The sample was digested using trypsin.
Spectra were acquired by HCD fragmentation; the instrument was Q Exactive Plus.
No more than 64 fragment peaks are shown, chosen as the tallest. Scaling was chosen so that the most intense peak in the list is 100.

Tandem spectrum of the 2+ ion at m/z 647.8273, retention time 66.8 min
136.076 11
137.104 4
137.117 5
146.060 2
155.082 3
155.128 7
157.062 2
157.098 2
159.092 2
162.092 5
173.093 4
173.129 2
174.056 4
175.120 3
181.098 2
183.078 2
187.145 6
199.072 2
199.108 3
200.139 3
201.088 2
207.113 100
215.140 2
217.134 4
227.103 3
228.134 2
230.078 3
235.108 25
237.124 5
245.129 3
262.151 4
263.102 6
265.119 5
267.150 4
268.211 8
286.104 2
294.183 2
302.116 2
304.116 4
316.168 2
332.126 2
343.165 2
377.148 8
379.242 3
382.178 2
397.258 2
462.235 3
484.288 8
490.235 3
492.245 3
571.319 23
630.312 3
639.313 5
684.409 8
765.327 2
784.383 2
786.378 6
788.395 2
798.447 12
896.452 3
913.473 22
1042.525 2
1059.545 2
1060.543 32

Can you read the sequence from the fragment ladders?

The 2+ precursor ion, m/z 647.8273, has neutral mass 1293.640 Da.

y series (read from the C-terminus; start 19.018, water plus a proton):
y1 155.128: +136.110 = K(+8.01)
y2 268.211: +113.083 = L/I
y3 397.258: +129.047 = E
y4 484.288: +87.030 = S
y5 571.319: +87.031 = S
y6 684.409: +113.090 = L/I
y7 798.447: +114.038 = N
y8 913.473: +115.026 = D
y9 1060.543: +147.070 = F
Difference between MH+ and the last y ion: 234.10 = a gap consistent with A + Y, or F + S, or H + P

b series from the N-terminal end, starting value H+ (1.007):
b2 235.108: +234.101 = a gap consistent with A + Y, or F + S, or H + P
b3 382.178: +147.070 = F

What the steps support is [gap 234.101]FDNLSSELK(+8); they leave the rest open. Mass does not tell L from I, so L stands for either.

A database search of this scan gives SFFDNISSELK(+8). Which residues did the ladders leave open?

Gap 234.101 -> SF (234.100)
The peptide's calculated mass is 1293.633 Da.

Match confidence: 0.99
Annotated peaks: 155.13 is y1; 268.21 is y2; 397.26 is y3; 484.29 is y4; 571.32 is y5; 684.41 is y6; 798.45 is y7; 913.47 is y8; 1060.54 is y9; 235.11 is b2; 382.18 is b3; 137.12 is y1-H2O; 379.24 is y3-H2O; 896.45 is y8-NH3; 1042.53 is y9-H2O; 207.11 is a2; 639.31 is prec-NH3++; 200.14 is NI-CO internal; 228.13 is NI internal; 230.08 is DN internal; 263.10 is FD internal; 286.10 is SSE-H2O internal; 304.12 is SSE internal; 343.17 is DNI internal; 377.15 is FDN internal